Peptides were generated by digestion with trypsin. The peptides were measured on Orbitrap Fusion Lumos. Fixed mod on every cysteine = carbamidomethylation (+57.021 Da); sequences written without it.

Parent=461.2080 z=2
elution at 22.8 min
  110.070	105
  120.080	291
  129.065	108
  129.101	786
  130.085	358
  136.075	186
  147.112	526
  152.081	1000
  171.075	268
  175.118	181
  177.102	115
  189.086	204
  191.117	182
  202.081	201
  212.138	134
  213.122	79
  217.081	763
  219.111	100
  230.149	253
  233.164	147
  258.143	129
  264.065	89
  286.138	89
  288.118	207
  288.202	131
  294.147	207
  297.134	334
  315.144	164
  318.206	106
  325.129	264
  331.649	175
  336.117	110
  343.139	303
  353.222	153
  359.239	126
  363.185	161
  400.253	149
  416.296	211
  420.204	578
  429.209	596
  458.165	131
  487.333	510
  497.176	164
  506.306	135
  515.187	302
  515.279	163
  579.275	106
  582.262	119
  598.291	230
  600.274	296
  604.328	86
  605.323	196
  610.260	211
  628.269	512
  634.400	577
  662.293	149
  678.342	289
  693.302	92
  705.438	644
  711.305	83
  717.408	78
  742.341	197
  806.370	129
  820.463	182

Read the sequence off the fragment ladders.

The uncharged mass of the precursor at m/z 461.2080 (2+) is 920.401 Da.

y series | from C-terminus | start H2O + H+ (19.018):
y1 147.112: +128.094 = K
y2 294.147: +147.035 = M(+15.99)
y? 579.275: +285.128 = a gap that fits E + R, or V + W (order open)
y? 742.341: +163.066 = Y
Remainder from the last y ion to MH+: 179.07 = H with the terminal +42.01

b ions: N-terminus first, starting mass one proton (1.007):
b? 343.139: +342.132 = an unresolved gap
b? 458.165: +115.026 = D
b? 515.187: +57.022 = G
b? 628.269: +113.082 = L/I
MH+ - H2O - last b ion: 275.13 = a gap that fits F + Q, or K + M(+15.99) (order open)

[+42.0106]-HYDGLM[+15.9949]K, calculated mass 920.406 Da, is the peptide that was matched. The mass differences alone cannot distinguish L from I.

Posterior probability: 0.90
Ions assigned:
147.112	y1
294.147	y2
579.275	y5
742.341	y6
343.139	b2
458.165	b3
515.187	b4
628.269	b5
129.101	y1-H2O
130.085	y1-NH3
230.149	y2-CH4SO
400.253	y4-CH4SO
515.279	y5-CH4SO
678.342	y6-CH4SO
325.129	b2-H2O
497.176	b4-H2O
610.260	b5-H2O
711.305	b6-CH4SO
152.081	a1
315.144	a2
600.274	a5
429.209	prec-CH4SO++
286.138	internal DGL
336.117	internal YDG
110.070	H immonium
136.075	Y immonium